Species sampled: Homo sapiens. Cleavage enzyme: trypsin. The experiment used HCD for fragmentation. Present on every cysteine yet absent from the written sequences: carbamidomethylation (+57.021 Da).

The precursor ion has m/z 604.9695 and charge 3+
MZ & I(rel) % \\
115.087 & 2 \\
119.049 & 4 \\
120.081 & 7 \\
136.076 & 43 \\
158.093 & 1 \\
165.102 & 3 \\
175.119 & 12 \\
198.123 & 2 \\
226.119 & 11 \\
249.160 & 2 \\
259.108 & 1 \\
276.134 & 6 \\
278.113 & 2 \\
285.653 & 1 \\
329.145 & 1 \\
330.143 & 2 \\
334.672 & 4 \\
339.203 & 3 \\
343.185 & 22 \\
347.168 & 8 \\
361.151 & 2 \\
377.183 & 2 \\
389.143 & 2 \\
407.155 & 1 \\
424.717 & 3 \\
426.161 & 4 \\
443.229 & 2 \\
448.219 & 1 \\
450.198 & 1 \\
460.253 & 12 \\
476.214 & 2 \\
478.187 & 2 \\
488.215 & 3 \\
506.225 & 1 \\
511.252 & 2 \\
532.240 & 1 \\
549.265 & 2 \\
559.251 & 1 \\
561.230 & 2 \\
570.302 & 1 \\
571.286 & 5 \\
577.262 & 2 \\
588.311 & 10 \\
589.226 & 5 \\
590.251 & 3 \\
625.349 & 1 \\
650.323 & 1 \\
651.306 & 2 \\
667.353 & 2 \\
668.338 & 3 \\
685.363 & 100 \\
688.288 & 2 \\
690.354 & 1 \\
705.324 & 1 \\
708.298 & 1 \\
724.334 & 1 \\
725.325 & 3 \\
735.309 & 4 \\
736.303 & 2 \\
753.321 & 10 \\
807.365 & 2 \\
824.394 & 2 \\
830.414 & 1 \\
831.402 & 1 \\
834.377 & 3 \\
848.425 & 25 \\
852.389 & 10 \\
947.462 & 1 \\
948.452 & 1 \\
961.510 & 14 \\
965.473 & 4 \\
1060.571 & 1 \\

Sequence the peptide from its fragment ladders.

The precursor appears at m/z 604.9695 with charge 3+; its neutral mass is 1811.887 Da.

y ions read from the C-terminal end; the starting point is water plus a proton (19.018):
y1 175.119: +156.101 = R
y(n) 460.253: +285.134 = a gap consistent with E + R, or V + W
y(n) 588.311: +128.058 = Q
y(n) 685.363: +97.052 = P
y(n) 848.425: +163.062 = Y
y(n) 961.510: +113.085 = L/I
y(n) 1060.571: +99.061 = V
Gap between the last y ion and the whole peptide (MH+): 752.32 = a gap, not read here

b series, N-terminal residue first, counted from a proton (1.007):
b2 276.134: +275.127 = a gap consistent with F + Q, or K + M(+15.99)
b3 347.168: +71.034 = A
b4 476.214: +129.046 = E
b(n) 590.251: +114.037 = tentatively N, or G + G
b(n) 753.321: +163.070 = Y
b(n) 852.389: +99.068 = V
b(n) 965.473: +113.084 = L/I

That gives [gap 275.127]AE[gap 114.037]YVLYPQ[gap 285.134]R; these steps do not settle the rest. L = Leu or Ile.

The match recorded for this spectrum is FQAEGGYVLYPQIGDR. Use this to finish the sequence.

FQ weighs 275.127, for the gap of 275.127.
GG weighs 114.043, for the gap of 114.037.
IGD weighs 285.132, for the gap of 285.134.
Its calculated mass is 1811.884 Da, and the precursor gives 1811.887.

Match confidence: near certain
Peak identities: y1 = 175.119; y4 = 460.253; y5 = 588.311; y6 = 685.363; y6^2 = 343.185; y7 = 848.425; y7^2 = 424.717; y8 = 961.510; y9 = 1060.571; b2 = 276.134; b3 = 347.168; b4 = 476.214; b6 = 590.251; b7 = 753.321; b8 = 852.389; b9 = 965.473; y1-NH3 = 158.093; y4-NH3 = 443.229; y5-H2O = 570.302; y5-NH3 = 571.286; y5-H2O^2 = 285.653; y6-H2O = 667.353; y6-NH3 = 668.338; y6-NH3^2 = 334.672; y7-H2O = 830.414; y7-NH3 = 831.402; b2-NH3 = 259.108; b3-NH3 = 330.143; b7-H2O = 735.309; b8-H2O = 834.377; b9-H2O = 947.462; b9-NH3 = 948.452; a4 = 448.219; a7 = 725.325; a8 = 824.394; int. PQ-CO = 198.123; int. PQ = 226.119; int. GGY = 278.113; int. QAE = 329.145; int. PQI = 339.203; int. GGYV = 377.183; int. EGGY = 407.155; int. PQIGD = 511.252; F immonium = 120.081; Y immonium = 136.076